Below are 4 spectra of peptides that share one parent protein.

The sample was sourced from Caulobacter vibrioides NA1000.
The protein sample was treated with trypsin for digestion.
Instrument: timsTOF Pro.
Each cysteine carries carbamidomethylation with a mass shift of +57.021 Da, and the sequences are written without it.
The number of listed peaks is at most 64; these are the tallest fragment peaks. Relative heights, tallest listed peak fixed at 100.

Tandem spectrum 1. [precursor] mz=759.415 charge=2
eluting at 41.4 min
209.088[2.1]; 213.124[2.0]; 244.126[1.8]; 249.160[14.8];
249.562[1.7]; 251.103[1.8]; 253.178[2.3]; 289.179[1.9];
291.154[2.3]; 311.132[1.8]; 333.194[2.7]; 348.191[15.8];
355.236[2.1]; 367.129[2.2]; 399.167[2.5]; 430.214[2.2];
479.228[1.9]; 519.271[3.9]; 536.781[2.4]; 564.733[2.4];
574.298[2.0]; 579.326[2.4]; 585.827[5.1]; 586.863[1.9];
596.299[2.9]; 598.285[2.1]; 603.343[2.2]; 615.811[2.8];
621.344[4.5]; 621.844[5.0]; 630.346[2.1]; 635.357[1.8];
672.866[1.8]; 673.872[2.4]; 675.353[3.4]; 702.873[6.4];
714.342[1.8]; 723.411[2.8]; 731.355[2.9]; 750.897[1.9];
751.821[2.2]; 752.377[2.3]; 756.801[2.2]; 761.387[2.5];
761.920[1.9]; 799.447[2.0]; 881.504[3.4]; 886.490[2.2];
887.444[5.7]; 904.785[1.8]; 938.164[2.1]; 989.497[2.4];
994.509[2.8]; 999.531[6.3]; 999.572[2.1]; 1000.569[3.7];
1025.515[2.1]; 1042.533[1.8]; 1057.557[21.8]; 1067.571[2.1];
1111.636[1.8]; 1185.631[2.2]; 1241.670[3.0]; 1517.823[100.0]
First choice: LYALGIRPDWWK (99%)
Annotation: 1517.823 parent | 1057.557 y8 | 348.191 b3 | 249.160 a2 | 702.873 y11(2+) | 887.444 y6 | 585.827 y9(2+) | 621.844 y10(2+) 13C | 621.344 y10(2+) | 519.271 y3 | 1241.670 y10 | 731.355 y5 | 333.194 y2 | 399.167 internal PDW | 1185.631 b10 | 355.236 internal ALGI | 999.572 b9 | 750.897 parent-NH3(2+)

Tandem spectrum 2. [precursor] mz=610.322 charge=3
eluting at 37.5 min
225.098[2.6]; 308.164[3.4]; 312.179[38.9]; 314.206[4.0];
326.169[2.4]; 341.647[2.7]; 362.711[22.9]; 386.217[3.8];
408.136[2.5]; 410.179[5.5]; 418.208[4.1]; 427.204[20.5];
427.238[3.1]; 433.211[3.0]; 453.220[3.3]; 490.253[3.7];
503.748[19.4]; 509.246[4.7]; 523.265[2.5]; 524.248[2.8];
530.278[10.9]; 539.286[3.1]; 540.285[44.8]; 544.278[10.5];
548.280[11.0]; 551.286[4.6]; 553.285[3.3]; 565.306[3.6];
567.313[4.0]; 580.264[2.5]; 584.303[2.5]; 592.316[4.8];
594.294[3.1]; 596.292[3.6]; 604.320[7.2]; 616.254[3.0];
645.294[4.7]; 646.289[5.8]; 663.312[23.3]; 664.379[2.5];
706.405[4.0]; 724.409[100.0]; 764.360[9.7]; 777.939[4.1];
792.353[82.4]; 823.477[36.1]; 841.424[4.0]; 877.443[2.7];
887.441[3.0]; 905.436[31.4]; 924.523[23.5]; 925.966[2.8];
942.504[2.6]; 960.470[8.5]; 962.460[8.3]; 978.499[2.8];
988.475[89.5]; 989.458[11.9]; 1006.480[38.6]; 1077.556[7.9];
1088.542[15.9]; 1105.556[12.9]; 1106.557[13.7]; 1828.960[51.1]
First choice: ERVYDELTVLAIDHR (99%)
Annotation: 724.409 y6 | 988.475 b8-H2O | 792.353 b6 | 1828.960 parent | 540.285 y4 | 312.179 y2 | 1006.480 b8 | 823.477 y7 | 905.436 b7 | 924.523 y8 | 663.312 b5 | 362.711 y6(2+) | 427.204 y3 | 503.748 b8(2+) | 1088.542 b9-NH3 | 1106.557 b9 13C | 1105.556 b9 | 989.458 b8-NH3 | 548.280 b4 | 530.278 b4-H2O | 544.278 b9-H2O(2+) | 764.360 a6 | 1077.556 a9 | 604.320 parent-H2O(3+) | 646.289 b5-NH3 | 410.179 y3-NH3 | 645.294 b5-H2O | 314.206 internal LTV | 706.405 y6-H2O | 453.220 b7(2+) | 553.285 b9(2+) | 594.294 y5-NH3 | 887.441 b7-H2O | 877.443 a7 | 523.265 y4-NH3

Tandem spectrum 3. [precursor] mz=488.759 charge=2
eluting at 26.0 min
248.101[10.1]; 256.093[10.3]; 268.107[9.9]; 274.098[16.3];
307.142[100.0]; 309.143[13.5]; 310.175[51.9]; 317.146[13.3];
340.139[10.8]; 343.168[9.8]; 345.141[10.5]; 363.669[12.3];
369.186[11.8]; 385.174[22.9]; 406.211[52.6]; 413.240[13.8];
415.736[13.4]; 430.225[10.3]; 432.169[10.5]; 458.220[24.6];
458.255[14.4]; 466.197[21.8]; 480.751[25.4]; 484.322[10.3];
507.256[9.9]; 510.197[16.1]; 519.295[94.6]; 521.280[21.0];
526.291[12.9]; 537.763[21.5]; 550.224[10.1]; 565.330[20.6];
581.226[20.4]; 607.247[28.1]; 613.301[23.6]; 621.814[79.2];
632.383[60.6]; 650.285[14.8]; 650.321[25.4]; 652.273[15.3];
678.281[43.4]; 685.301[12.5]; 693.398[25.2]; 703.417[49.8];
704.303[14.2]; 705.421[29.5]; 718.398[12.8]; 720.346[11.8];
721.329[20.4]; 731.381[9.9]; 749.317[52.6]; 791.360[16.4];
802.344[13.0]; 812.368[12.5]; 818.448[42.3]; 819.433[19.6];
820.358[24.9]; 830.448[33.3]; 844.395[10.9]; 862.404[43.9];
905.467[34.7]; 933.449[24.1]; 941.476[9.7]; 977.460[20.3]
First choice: ASDALLVCK (99%)
Annotation: 307.142 y2 | 519.295 y4 | 632.383 y5 | 406.211 y3 | 703.417 y6 | 818.448 y7 | 905.467 y8 | 458.220 b5 | 413.240 internal DALL | 317.146 a4 | 345.141 b4 | 256.093 b3-H2O

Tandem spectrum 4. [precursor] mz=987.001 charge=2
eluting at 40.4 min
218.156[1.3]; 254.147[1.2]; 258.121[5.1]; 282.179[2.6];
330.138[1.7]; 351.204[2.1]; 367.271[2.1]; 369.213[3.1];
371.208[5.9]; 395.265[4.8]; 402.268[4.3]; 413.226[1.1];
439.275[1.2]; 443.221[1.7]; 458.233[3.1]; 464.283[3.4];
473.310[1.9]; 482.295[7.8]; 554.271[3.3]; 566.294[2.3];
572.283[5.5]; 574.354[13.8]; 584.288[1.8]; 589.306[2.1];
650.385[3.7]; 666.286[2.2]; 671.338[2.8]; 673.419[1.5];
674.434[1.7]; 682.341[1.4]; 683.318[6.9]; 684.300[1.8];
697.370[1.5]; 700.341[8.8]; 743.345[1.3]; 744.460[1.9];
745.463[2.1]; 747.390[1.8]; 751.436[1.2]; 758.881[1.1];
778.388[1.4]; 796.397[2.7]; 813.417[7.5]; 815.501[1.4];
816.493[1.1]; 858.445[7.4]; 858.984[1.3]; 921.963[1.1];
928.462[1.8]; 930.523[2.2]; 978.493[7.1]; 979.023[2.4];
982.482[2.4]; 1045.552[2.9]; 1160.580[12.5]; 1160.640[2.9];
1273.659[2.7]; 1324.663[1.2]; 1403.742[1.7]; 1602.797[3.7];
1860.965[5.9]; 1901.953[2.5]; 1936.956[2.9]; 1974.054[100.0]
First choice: AWLSNQIDDDAAVTALAAK (99%)
Annotation: 574.354 y6 | 1160.580 y12 | 700.341 b6 | 813.417 b7 | 858.445 y17(2+) | 978.493 parent-NH3(2+) | 683.318 b6-NH3 | 371.208 b3 | 572.283 b5 | 258.121 b2 | 402.268 y4 | 1602.797 y16 | 554.271 b5-H2O | 458.233 b4 | 1045.552 y11 | 796.397 b7-NH3 | 1273.659 y13 | 1901.953 y18 | 930.523 y10 | 744.460 y8 | 473.310 y5 | 928.462 b8 | 330.138 internal SNQ | 443.221 internal LSNQ | 673.419 y7 | 682.341 b6-H2O | 815.501 y9

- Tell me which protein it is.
  5-dehydro-2-deoxygluconokinase IolC (iolC, A0A0H3C6B4).

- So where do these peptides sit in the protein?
  ASDALLVCK (236-244), ERVYDELTVLAIDHR (357-371), LYALGIRPDWWK (526-537), AWLSNQIDDDAAVTALAAK (605-623).

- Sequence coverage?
  A total of 55 of 642 residues (9%).